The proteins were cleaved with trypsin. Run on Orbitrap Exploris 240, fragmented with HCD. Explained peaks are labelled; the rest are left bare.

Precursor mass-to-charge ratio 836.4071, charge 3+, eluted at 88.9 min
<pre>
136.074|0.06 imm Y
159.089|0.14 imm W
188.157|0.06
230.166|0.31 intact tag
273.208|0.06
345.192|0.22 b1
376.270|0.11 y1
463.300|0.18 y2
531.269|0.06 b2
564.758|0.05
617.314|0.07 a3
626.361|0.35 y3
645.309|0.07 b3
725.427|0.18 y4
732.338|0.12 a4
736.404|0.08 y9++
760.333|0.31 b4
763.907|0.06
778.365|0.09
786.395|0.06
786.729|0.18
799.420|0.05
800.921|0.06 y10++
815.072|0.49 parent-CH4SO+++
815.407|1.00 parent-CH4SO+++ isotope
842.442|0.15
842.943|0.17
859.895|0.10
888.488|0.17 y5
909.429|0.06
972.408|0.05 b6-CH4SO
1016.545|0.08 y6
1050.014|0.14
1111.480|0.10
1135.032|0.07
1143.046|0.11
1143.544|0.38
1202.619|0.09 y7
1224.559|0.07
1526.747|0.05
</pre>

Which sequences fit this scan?
1. [TMT6plex]-DWNDM[Oxidation]ERIWQYVYSK[TMT6plex] - very high